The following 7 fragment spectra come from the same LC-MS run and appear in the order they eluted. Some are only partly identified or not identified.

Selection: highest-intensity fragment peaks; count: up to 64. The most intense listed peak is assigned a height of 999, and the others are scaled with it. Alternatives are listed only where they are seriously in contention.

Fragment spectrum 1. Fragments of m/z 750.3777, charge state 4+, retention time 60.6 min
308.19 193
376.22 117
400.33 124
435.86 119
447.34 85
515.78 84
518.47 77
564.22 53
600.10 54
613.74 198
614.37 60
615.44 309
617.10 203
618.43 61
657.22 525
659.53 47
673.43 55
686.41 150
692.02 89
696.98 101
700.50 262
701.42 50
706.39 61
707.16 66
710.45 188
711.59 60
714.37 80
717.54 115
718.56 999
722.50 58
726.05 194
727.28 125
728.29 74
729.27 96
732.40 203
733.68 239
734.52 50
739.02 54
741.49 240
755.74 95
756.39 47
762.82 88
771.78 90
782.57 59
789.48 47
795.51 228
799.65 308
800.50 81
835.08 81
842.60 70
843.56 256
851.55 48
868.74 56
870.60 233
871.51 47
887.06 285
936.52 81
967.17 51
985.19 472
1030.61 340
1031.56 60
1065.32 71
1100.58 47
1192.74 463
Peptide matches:
- (tmt)-VEGNAVAC(cam)PVSSAQS(ph)PPHSAGAPAAK(tmt) - more likely than not, 70%
- (tmt)-VEGNAVAC(cam)PVSS(ph)AQSPPHSAGAPAAK(tmt) - less likely, 15%
- (tmt)-VEGNAVAC(cam)PVSSAQSPPHS(ph)AGAPAAK(tmt) - less likely, 5%
- (tmt)-VEGNAVAC(cam)PVS(ph)SAQSPPHSAGAPAAK(tmt) - less likely, 5%
Peak assignments (first sequence): 308.19 y4^2, 376.22 y1, 400.33 b6^2, 435.86 b7^2, 447.34 y2, 518.47 y3, 615.44 y4, 617.10 y11^2, 657.22 y18^3, 686.41 y5, 700.50 b5, 701.42 b5+i, 710.45 y19^3, 726.05 precursor-98^4, 782.57 b6-17, 799.65 b6 or y14^2, 842.60 a7, 843.56 y15^2, 870.60 b7, 871.51 b7+i, 887.06 y16^2, 936.52 y17^2, 985.19 y18^2, 1030.61 b8, 1031.56 b8+i, 1065.32 y19^2, 1100.58 y20^2, 1192.74 b22^2

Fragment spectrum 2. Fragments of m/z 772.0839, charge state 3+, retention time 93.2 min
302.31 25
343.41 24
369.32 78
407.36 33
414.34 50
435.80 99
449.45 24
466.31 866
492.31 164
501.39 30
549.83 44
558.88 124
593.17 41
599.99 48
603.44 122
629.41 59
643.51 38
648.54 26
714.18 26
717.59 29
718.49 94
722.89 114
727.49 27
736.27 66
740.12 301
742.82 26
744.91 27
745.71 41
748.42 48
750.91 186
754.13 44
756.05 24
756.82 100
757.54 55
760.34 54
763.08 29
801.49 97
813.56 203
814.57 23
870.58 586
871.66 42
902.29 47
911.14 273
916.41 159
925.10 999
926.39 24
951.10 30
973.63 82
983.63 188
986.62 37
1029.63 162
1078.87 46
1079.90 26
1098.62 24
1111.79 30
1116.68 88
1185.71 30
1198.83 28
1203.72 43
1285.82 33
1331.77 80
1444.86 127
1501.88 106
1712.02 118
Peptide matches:
- (tmt)-LASQGDS(fo)ISSQLGPIHPPPR - highly likely, 90%
Calculated monoisotopic mass: 2313.2280 Da
Peak assignments: 302.31 y5^2, 343.41 b1, 369.32 y3, 407.36 y7^2, 414.34 b2, 435.80 y8^2, 466.31 y4, 492.31 y9^2, 501.39 b3, 558.88 b9^2, 599.99 y11^2, 603.44 y5, 629.41 b4, 643.51 y12^2, 722.89 b12^2, 757.54 y14^2, 801.49 b6, 813.56 y7, 814.57 y7+i, 870.58 y8, 871.66 y8+i, 916.41 b7 or b16-18^2, 925.10 b16^2, 951.10 y18^2, 973.63 b17^2, 983.63 y9, 986.62 y19^2, 1029.63 b8, 1098.62 b9-18, 1111.79 y10, 1116.68 b9, 1185.71 b10-18, 1198.83 y11, 1203.72 b10, 1285.82 y12, 1331.77 b11, 1444.86 b12, 1501.88 b13, 1712.02 b15

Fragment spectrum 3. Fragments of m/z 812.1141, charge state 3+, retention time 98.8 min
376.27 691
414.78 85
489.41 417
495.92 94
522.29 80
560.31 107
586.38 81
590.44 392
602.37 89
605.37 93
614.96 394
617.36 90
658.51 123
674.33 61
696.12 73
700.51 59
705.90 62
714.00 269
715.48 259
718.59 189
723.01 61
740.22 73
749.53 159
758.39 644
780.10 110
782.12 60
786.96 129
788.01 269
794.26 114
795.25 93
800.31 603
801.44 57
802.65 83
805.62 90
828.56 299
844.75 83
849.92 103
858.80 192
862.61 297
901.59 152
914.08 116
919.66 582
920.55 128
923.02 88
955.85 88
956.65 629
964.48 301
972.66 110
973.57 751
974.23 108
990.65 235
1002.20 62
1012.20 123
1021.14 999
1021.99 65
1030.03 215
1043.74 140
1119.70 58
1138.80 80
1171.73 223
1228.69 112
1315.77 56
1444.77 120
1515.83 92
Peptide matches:
- (tmt)-TAAELLQSQGSQ(deam)AGGSQTLK(tmt) - almost certain, 99%
Calculated monoisotopic mass: 2433.3117 Da
Peak assignments: 376.27 y1, 489.41 y2, 495.92 y8^2, 560.31 y9^2, 586.38 b9^2, 590.44 y3, 602.37 b4, 614.96 b10^2, 658.51 b11^2, 700.51 y4-18, 714.00 b12-18^2, 715.48 b5, 718.59 y4, 723.01 b12^2, 740.22 y13^2, 749.53 b13-18^2, 758.39 b13^2, 786.96 b14^2, 805.62 y5, 828.56 b6, 862.61 y6, 901.59 y7-18, 914.08 b17-18^2, 919.66 y7, 920.55 y7+i, 923.02 b17^2, 956.65 b7, 964.48 b18-18^2, 972.66 y8-18 or y17-18^2, 973.57 b18^2, 990.65 y8, 1021.14 b19-18^2, 1030.03 b19^2, 1043.74 b8 or y19-18^2, 1119.70 y9, 1171.73 b9, 1228.69 b10, 1315.77 b11, 1444.77 b12, 1515.83 b13

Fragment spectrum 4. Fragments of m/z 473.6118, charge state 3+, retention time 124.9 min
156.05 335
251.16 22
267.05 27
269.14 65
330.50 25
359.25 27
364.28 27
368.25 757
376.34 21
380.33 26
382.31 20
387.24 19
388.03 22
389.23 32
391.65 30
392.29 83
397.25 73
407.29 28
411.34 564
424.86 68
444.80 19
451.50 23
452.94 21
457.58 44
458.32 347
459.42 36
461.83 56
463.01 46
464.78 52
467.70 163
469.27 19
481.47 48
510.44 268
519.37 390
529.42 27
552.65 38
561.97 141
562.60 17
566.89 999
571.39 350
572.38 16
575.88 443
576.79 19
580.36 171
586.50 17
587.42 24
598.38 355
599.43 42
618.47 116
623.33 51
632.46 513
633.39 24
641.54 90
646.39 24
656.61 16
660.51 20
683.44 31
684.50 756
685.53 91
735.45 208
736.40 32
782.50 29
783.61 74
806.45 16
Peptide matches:
- (tmt)-LDLIHESILH - almost certain, 99%
Calculated monoisotopic mass: 1417.8132 Da
Peak assignments: 156.05 y1, 251.16 y2-18, 269.14 y2, 364.28 y3-18, 368.25 y6^2, 382.31 y3, 411.34 b5^2, 424.86 y7^2, 458.32 b2, 459.42 b2+i, 467.70 precursor-18^3, 469.27 y4, 481.47 y8^2, 510.44 b7-18^2, 519.37 b7^2, 566.89 b8-18^2, 571.39 b3, 572.38 b3+i, 575.88 b8^2, 580.36 y5-18, 598.38 y5, 599.43 y5+i, 632.46 b9^2, 684.50 b4, 685.53 b4+i, 735.45 y6, 736.40 y6+i

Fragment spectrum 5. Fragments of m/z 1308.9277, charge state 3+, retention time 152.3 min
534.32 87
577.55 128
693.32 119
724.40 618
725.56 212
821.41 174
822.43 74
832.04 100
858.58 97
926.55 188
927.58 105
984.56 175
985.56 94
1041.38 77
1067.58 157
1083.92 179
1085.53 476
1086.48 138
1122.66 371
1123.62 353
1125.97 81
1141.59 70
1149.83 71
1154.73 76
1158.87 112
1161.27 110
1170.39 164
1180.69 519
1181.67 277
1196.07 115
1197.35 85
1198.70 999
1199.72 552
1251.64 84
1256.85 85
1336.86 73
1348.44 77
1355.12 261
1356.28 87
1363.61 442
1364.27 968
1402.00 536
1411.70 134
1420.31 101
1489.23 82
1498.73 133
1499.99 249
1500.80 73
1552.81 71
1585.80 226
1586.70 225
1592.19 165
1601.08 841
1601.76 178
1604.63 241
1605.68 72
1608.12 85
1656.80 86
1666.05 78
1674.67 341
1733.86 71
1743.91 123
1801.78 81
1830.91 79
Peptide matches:
- (tmt)-DNSFQYTIPHDDSLSGSSSASSC(cam)EPVSDFPASFR as its M+1 isotope - almost certain, 99%
Calculated monoisotopic mass: 3922.7431 Da
Peak assignments: 693.32 b4, 724.40 y6, 725.56 y6+i, 821.41 b5, 832.04 b12^2, 926.55 y8, 927.58 y8+i, 984.56 b6, 985.56 b6+i, 1067.58 b7-18, 1085.53 b7, 1086.48 b7+i, 1122.66 y10, 1161.27 b20-18^2, 1170.39 b20^2, 1180.69 b8-18, 1198.70 b8, 1199.72 b8+i, 1251.64 y11, 1363.61 y26^2, 1402.00 b24^2, 1411.70 y12, 1420.31 y27^2, 1498.73 y13, 1499.99 b26^2, 1585.80 y14, 1586.70 y14+i, 1601.08 b28^2, 1656.80 y15, 1674.67 b29^2, 1743.91 y16, 1801.78 b32^2, 1830.91 y17

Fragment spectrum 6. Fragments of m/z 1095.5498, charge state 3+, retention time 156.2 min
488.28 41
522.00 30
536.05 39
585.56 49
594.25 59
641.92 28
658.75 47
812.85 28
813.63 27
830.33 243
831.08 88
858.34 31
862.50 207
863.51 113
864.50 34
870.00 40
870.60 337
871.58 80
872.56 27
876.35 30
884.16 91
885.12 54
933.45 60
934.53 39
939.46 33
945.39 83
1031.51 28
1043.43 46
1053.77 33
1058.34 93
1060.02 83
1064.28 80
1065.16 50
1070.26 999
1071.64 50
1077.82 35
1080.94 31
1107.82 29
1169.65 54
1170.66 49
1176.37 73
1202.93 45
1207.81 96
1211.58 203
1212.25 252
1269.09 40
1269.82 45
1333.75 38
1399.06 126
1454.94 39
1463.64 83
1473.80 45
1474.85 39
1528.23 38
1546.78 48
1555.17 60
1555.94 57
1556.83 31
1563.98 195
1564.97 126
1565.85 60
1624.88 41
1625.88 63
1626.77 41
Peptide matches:
- (tmt)-EEMQDAHVILN(deam)DITEEC(cam)RPPSSLITR as its M+1 isotope - more likely than not, 75%
- (tmt)-EEMQDAHVILNDITEEC(cam)RPPSSLITR as its M+2 isotope - less likely, 15%
Peak assignments (first sequence): 488.28 b2, 641.92 b9^2, 830.33 y14^2, 862.50 b5, 863.51 b5+i, 870.00 b13^2, 870.60 y8, 871.58 y8+i, 933.45 b6, 934.53 b6+i, 945.39 y16^2, 1058.34 y18^2, 1107.82 y19^2, 1176.37 y20^2, 1207.81 b18^2, 1211.58 y21^2, 1399.06 y24^2, 1463.64 y25^2, 1625.88 b12, 1626.77 b12+i

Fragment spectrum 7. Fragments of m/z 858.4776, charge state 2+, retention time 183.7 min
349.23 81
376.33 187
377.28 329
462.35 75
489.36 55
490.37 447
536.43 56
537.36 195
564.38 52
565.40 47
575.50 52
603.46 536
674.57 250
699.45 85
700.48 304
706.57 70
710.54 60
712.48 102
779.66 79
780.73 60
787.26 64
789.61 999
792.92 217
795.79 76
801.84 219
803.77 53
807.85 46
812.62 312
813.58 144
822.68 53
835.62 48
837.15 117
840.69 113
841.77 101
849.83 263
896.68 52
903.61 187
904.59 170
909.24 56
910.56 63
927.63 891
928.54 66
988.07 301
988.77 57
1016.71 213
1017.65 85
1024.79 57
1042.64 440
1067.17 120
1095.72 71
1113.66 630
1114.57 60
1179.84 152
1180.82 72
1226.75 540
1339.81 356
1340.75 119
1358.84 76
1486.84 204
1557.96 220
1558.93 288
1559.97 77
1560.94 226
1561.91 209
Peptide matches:
- (tmt)-FLLADN(deam)LYC(cam)K(tmt) - highly likely, 85%
Calculated monoisotopic mass: 1714.9370 Da
Peak assignments: 349.23 a1, 376.33 y1, 377.28 b1, 462.35 a2, 490.37 b2, 536.43 y2, 575.50 a3, 603.46 b3, 674.57 b4, 699.45 y3, 789.61 b5, 812.62 y4, 813.58 y4+i, 849.83 precursor-18^2, 910.56 y5-17, 927.63 y5, 928.54 y5+i, 1042.64 y6, 1095.72 y7-18, 1113.66 y7, 1114.57 y7+i, 1226.75 y8, 1339.81 y9

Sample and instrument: Sampled organism(s): Homo sapiens. Recorded for this sample: run type: fraction series; strain: Jurkat; material: cells; health: T-cell acute lymphoblastic leukemia cell line; time: 4 hours; tmt channels: vehicle (DMSO) x3, ALV1 1 µM, ALV2 1 µM; fraction: 17. The protease used was trypsin. Which instrument and fragmentation? Orbitrap Fusion Lumos and CID. Fragment m/z values are accurate only to about 0.5.